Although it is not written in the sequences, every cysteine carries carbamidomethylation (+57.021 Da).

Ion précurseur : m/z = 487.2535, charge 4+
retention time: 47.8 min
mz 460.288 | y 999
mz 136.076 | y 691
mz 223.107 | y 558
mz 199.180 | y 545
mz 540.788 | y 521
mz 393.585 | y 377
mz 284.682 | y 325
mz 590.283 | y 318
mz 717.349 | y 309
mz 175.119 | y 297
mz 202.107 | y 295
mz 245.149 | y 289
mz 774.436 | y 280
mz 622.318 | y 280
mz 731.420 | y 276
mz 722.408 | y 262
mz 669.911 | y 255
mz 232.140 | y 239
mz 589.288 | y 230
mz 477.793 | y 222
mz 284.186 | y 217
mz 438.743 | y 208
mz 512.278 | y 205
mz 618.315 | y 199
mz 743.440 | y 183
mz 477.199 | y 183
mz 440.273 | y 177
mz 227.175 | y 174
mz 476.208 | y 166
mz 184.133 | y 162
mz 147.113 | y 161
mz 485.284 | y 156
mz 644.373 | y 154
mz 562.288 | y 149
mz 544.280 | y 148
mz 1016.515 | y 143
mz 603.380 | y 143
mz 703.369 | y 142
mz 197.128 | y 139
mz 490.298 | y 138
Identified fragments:
175.119	y(1)+ +R
440.273	y(3)+ +HK
438.743	y(7)++
512.278	y(8)++ +F
540.788	y(9)++ +G
622.318	y(10)++ +Y
590.283	b(5)+
703.369	b(6)+ +I
562.288	a(5)+
477.199	int PSEY
136.076	imm. Y
Ranked matches:
- LPSEYIYGFGEHIHKR	90%
PTMs: none
Calculated monoisotopic mass: 1944.9846 Da
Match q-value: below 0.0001
Protein match: Sucrase-isomaltase, intestinal (Sis, F8VQM5)
Measured neutral mass: 1944.985 Da
Residues the ladder does not order: L1-Y5, G10-I13, H14-K15

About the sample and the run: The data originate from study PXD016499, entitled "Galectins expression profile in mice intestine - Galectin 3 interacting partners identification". This sample is of Mus musculus origin. Conditions of this sample: strain: C57BL/6; material: jejunum enterocytes. Proteolytic enzyme: trypsin. The fragments were produced by HCD.